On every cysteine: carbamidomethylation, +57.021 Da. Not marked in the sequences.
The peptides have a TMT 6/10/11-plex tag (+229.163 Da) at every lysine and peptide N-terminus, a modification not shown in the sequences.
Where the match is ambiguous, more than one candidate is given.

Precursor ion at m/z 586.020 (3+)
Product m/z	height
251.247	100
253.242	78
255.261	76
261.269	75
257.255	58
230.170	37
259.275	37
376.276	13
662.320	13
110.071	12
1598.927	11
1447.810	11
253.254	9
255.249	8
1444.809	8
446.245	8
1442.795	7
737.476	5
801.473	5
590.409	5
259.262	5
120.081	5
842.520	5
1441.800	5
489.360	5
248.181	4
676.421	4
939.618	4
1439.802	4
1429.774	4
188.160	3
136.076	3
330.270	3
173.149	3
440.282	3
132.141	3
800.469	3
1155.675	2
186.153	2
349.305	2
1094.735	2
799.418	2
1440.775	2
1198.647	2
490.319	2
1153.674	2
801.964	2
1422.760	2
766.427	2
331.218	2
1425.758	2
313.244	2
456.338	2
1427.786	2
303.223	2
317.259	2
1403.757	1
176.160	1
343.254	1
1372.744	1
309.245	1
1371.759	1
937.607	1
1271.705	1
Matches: {"TDTDKFTLK": "90%"}
Chemical formula: C71[13C]12H137N14[15N]3O23; Cleavages seen: 7 of 8; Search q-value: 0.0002
Assignments:
* 376.276 = y1
* 489.360 = y2
* 590.409 = y3
* 737.476 = y4
* 1094.735 = y5
* 331.218 = b1
* 446.245 = b2
* 662.320 = b4
* 303.223 = a1
* 120.081 = imm(F)
* 230.170 = intact tag

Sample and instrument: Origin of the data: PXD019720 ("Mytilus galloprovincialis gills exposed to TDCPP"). The sample analysed here came from Mytilus galloprovincialis. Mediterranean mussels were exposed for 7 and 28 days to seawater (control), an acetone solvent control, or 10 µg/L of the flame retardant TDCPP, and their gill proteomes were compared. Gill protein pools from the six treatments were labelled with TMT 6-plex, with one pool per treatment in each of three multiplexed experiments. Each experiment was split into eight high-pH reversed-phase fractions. Sample conditions: run type: fraction series; material: gills; mixed conditions: control, solvent control (acetone) and TDCPP 10 µg/L at 7 and 28 days; extract: high pH reversed-phase peptide fraction; fraction: fraction 6. Proteolysis was carried out with trypsin. Measured on LTQ Orbitrap Elite.